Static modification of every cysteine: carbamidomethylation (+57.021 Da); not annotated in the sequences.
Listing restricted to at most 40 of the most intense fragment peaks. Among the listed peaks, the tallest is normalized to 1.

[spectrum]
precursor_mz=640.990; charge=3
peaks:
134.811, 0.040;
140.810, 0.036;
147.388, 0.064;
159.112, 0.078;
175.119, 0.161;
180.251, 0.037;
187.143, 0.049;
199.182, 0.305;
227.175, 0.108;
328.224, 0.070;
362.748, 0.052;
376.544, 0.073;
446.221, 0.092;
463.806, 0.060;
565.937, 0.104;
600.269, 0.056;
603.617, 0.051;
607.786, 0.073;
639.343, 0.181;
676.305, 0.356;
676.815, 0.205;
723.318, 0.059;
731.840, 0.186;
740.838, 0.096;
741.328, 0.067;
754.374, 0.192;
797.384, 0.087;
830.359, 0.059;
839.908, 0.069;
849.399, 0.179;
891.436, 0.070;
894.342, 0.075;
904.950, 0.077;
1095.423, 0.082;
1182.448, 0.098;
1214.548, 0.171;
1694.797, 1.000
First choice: LLTLEHGEHHDSTLYR, near certain
Formula: C84H129N25O27
Intensity explained: 65%
Protein match: Glycogen debranching enzyme (LOC113495376, A0A7E5VNL0)
Organism: Trichoplusia ni
Observed mass: 1919.948 Da
Order taken from the database: G7-H9, S12-Y15
Peaks accounted for:
m/z 175.119: y1
m/z 199.182: a2
m/z 227.175: b2
m/z 328.224: b3
m/z 446.221: y7^2+
m/z 607.786: y10^2+
m/z 639.343: y5
m/z 676.305: y11^2+
m/z 731.840: y12-18^2+
m/z 740.838: y12^2+
m/z 754.374: y6
m/z 797.384: y13^2+
m/z 891.436: y7
m/z 1214.548: y10
m/z 1694.797: y14

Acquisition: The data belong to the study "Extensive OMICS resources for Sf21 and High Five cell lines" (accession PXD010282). Organisms in this study: Spodoptera frugiperda and Trichoplusia ni. The sample: strain: High Five; material: cells; extract: tryptic peptides, high pH reversed-phase prefractionated; method: MaxQuant Andromeda peak list, HCD FTMS. Digest: trypsin. Processing: isotope clusters collapsed and converted to charge 1; other peaks left as measured.